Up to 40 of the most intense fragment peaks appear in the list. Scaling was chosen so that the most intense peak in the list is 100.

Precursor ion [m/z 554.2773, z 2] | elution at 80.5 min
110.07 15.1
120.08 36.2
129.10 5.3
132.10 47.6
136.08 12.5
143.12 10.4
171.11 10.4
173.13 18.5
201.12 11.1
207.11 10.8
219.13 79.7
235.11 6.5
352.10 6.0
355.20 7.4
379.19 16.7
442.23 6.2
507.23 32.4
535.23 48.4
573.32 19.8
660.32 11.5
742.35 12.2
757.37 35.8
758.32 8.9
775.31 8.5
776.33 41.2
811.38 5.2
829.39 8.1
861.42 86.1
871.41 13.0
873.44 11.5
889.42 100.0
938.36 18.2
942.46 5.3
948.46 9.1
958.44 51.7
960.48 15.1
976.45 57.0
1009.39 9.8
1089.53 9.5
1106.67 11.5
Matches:
  FSYHPSGLSL, probability 0.99
Modified residues: none; Molecular formula: C52H74N12O15; Theoretical neutral mass: 1106.5397 Da; Explained intensity: 81%; Cleavages seen: 6 of 9; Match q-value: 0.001; Protein: Protein FAM53C (FAM53C, Q9NYF3); Protein positions: 67-76; Observed mass: 1106.540 Da; Stretches of unproven order: Y3-H4, P5-G7
Ions assigned:
132.10 → y1 +L
219.13 → y2 +S
573.32 → y6
873.44 → y8 +YH
960.48 → y9 +S
235.11 → b2 +FS
535.23 → b4 +YH
776.33 → b7 +PSG
889.42 → b8 +L
976.45 → b9 +S
201.12 → y2-H2O
942.46 → y9-H2O
758.32 → b7-H2O
871.41 → b8-H2O
958.44 → b9-H2O
207.11 → a2
507.23 → a4
861.42 → a8
948.46 → a9
143.12 → internal GL-CO
171.11 → internal GL
355.20 → internal PSGL
442.23 → internal PSGLS
110.07 → imm. H
120.08 → imm. F
136.08 → imm. Y

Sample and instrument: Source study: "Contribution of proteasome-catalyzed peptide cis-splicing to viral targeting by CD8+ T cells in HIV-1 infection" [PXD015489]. organism=Homo sapiens. Sample details: strain: CD4.221 HLA-C*03:03 transfectant; material: B cell line cells; treatment: HIV-1 NL4-3 infection; extract: HLA class I-bound peptides (W6/32 immunoprecipitation). Undigested sample; no protease applied. The instrument in this experiment was Orbitrap Fusion Lumos.